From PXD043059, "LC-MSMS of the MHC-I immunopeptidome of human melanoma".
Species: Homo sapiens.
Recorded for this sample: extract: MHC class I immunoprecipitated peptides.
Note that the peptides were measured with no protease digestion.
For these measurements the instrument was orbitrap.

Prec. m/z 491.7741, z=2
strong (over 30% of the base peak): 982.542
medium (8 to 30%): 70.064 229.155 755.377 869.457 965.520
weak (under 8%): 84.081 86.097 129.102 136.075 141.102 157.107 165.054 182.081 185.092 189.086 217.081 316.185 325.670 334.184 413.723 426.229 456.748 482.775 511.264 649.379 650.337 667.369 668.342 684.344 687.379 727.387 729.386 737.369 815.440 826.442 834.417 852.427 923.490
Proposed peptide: RPGAERPSL
Reliability: 98%
Mods: none | Monoisotopic mass: 981.5356 Da | Mass error: -2.0 ppm | Intensity explained: 56% | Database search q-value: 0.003 | Order taken from the database: G3-E5, P7-S8
Peak annotations:
immonium P: 70.064
immonium L/I: 86.097
y3: 316.185
b6-NH3 2+: 325.670
b6 2+: 334.184
y8 2+: 413.723
b8 2+: 426.229
precursor-H2O 2+: 482.775
b5: 511.264
b6-NH3: 650.337
b6: 667.369
y7: 729.386
y8: 826.442
b8-NH3: 834.417
precursor: 982.542